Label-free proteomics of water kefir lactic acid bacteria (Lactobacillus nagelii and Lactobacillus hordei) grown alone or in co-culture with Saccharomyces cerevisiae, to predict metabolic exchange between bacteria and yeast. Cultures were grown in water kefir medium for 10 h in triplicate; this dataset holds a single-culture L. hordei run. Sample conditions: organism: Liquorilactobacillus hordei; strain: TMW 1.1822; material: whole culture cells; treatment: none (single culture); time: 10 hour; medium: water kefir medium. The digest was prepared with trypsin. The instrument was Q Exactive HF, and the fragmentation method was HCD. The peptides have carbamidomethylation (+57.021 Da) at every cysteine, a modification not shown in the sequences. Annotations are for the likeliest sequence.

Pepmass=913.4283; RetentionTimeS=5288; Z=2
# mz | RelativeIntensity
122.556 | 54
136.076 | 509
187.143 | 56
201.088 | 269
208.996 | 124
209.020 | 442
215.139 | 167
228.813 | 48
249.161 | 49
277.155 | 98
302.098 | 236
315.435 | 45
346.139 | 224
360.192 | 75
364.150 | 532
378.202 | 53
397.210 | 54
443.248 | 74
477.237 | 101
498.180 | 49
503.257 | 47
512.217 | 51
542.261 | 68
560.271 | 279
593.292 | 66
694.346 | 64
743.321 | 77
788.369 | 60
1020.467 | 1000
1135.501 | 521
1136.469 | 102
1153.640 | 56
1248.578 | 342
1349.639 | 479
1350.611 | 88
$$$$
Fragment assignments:
136.08,immonium Y
187.14,internal LT-CO
201.09,b(2)
215.14,internal LT
249.16,internal YL-CO
277.16,internal YL
346.14,b(3)-H2O
360.19,internal YLT-H2O
364.15,b(3)
378.20,internal YLT
443.25,internal LTLD
477.24,b(4)
560.27,b(5)-H2O
593.29,y(5)
694.35,y(6)
1020.47,y(9)
1135.50,y(10)
1248.58,y(11)
1349.64,y(12)
Assignment: EAYLTLDPDNTSLDMK
Confidence: 99%
Modified residues: none
Calculated mass: 1824.8451 Da
Precursor error: -1.7 ppm
Matched intensity: 76%
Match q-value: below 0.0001
Protein: Aminopeptidase (BSQ49_00620, A0A3S6QR89)
Taxon: Liquorilactobacillus hordei